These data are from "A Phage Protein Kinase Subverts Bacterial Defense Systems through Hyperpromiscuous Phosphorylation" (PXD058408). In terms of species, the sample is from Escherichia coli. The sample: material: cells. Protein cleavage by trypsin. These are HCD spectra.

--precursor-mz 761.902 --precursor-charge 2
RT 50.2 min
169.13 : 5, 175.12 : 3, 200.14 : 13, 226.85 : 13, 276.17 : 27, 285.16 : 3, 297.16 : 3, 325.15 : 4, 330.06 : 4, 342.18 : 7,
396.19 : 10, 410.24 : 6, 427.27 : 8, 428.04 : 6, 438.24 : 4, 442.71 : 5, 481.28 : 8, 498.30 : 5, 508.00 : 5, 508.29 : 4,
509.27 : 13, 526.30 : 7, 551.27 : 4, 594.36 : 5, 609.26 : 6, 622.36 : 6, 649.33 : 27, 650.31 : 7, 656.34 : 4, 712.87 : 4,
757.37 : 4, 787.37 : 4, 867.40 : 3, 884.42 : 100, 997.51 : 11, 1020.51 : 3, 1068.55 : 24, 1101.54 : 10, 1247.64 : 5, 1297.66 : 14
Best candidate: LGNGIAIPHGTTDTR
Confidence in the match: 99%
Also possible: none found
Calculated mass: 1521.7900 Da | Bond coverage: 9 of 14 | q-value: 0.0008 | Protein match: Multiphosphoryl transfer protein (fruB, P69812) | Location: 54-68 | Precursor neutral mass: 1521.789 Da | Residues whose order the peaks leave open: L1-N3, G10-D13
Matched peaks: 884.42 y8 | 276.17 y2 | 1068.55 y10 | 509.27 b6-NH3 | 997.51 y9 | 342.18 b4 | 526.30 b6 | 650.31 y6 | 609.26 int. PHGTTD | 622.36 b7-NH3 | 498.30 a6 | 1247.64 b13 | 442.71 y8²⁺ | 508.29 b6-H2O | 325.15 b4-NH3 | 438.24 b5-NH3 | 787.37 y7 | 867.40 y8-NH3 | 285.16 b3 | 175.12 y1